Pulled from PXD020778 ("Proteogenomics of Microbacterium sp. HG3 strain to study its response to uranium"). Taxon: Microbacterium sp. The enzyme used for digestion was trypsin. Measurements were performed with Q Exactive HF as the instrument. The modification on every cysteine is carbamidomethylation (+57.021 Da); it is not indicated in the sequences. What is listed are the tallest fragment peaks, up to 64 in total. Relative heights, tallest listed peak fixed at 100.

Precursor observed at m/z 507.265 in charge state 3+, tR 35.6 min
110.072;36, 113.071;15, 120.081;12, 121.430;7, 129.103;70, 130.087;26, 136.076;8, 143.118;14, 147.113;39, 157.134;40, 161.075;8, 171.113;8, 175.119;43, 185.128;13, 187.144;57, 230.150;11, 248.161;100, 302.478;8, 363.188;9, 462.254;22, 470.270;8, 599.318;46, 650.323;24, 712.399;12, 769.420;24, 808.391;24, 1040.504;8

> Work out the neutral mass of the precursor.
It comes to 1518.773 Da, via (m/z − 1.00728) × 3.

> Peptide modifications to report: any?
Yes; deamidation on Q5.

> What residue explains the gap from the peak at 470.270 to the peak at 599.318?
They sit 129.048 apart, and that matches glutamine (Q) with deamidation (residue mass 129.043).

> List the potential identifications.
ALREQ(deam)LGTGMVDTK
Match probability: 0.98

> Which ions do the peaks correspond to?
mz,ion
248.161,y_2
129.103,y_1-H2O
599.318,b_5
157.134,a_2
147.113,y_1
130.087,y_1-NH3
650.323,y_6
769.420,b_7
808.391,y_8
462.254,y_4
143.118,internal LG-CO
185.128,b_2
712.399,b_6
230.150,y_2-H2O
363.188,y_3
1040.504,b_10-H2O
470.270,b_4
171.113,internal LG

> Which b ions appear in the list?
b2, b4, b5, b6 and b7.

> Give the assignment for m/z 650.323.
That's y_6 at m/z 650.323, in other words the last 6 residues (GMVDTK), charge 1+.